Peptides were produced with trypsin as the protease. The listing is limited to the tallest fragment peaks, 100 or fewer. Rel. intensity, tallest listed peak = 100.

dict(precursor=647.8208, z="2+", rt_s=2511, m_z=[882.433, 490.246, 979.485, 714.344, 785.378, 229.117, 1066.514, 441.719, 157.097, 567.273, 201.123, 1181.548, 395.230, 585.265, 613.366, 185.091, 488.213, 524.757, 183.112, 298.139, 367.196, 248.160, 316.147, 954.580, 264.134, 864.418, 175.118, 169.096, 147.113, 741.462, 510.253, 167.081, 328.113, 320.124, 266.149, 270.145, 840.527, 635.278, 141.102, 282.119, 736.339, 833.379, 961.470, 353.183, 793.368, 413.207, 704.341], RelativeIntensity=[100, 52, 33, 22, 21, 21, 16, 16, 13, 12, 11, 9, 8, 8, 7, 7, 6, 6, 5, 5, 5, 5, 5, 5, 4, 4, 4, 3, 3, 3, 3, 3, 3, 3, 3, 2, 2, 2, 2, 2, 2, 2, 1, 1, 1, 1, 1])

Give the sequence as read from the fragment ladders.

The precursor at m/z 647.8208 with charge 2+ has a neutral mass of 1293.627 Da.

y ions: C-terminus first, starting mass water plus a proton (19.018):
y1 147.113: +128.095 = K
y2 248.160: +101.047 = T
y3 395.230: +147.070 = F
y5 567.273: +172.043 = a gap consistent with D + G
y6 714.344: +147.071 = F
y8 882.433: +168.089 = a gap consistent with A + P
y9 979.485: +97.052 = P
y10 1066.514: +87.029 = S
y11 1181.548: +115.034 = D
Whole peptide (MH+) minus the last y ion: 113.09 = L/I

Reading from the N-terminal end, the b series starts at a proton (1.007):
b2 229.117: +228.110 = a gap consistent with D + L/I, or E + V, or M + P
b3 316.147: +87.030 = S
b4 413.207: +97.060 = P
b5 510.253: +97.046 = P
b? 785.378: +275.125 = a gap consistent with F + Q, or K + M(+15.99)

b 510.253 plus y 714.344 differs from the neutral mass plus two protons by 71.04 = A
b 785.378 plus y 567.273 differs from the neutral mass plus two protons by 57.01 = G
b 785.378 plus y 395.230 differs from the neutral mass plus two protons by 115.03 = D

The match is LDSPPAFGDFTK (calculated mass 1293.624 Da). Telling L from I takes more than these masses.

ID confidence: 0.99
Annotated peaks: 141.102 -> internal-PA-CO, 147.113 -> y1, 157.097 -> internal-SP-CO, 167.081 -> internal-SP-H2O, 169.096 -> internal-PA, 185.091 -> internal-SP, 201.123 -> a2, 229.117 -> b2, 248.160 -> y2, 266.149 -> internal-PPA, 298.139 -> b3-H2O, 316.147 -> b3, 320.124 -> internal-FGD, 353.183 -> internal-SPPA, 395.230 -> y3, 413.207 -> b4, 441.719 -> y8++, 488.213 -> internal-PAFGD, 490.246 -> y9++, 510.253 -> b5, 524.757 -> y10-H2O++, 567.273 -> y5, 585.265 -> internal-PPAFGD, 635.278 -> internal-PAFGDF, 714.344 -> y6, 785.378 -> b8, 864.418 -> y8-H2O, 882.433 -> y8, 961.470 -> y9-H2O, 979.485 -> y9, 1066.514 -> y10, 1181.548 -> y11